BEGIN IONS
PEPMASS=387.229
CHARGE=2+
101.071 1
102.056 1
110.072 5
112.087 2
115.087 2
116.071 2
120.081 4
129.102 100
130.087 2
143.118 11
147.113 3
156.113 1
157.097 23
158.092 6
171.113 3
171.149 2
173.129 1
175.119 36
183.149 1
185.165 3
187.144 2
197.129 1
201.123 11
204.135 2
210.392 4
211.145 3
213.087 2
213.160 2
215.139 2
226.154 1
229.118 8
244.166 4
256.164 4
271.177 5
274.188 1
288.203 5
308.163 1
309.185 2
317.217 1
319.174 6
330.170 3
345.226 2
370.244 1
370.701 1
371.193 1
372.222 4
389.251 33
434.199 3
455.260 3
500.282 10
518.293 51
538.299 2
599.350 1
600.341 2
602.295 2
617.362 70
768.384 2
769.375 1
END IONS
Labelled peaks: E immonium at 102.056; R-NH3 immonium at 112.087; a2+ at 129.102; b2+ at 157.097; y1-NH3+ at 158.092; y1+ at 175.119; TL-CO internal at 187.144; TL-H2O internal at 197.129; VE-CO internal at 201.123; TL internal at 215.139; VE internal at 229.118; b3+ at 256.164; y2-NH3+ at 271.177; y2+ at 288.203; y5++ at 309.185; y3-NH3+ at 372.222; y3+ at 389.251; y4-H2O+ at 500.282; y4+ at 518.293; y5-NH3+ at 600.341; y5+ at 617.362
Candidate sequences: {"GVVETLR": 0.99}
Chemical formula: C33H60N10O11; Protein match: ATP synthase subunit alpha (atpA, P37808); Location: 207-213; Organism: Bacillus subtilis; Measured neutral mass: 772.443 Da; Residues whose order the peaks leave open: G1-V2

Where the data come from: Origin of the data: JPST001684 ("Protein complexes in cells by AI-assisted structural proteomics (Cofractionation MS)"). organism=Bacillus subtilis subsp. subtilis str. 168. Conditions of this sample: strain: 168. Protease: trypsin. The instrument used was Q Exactive.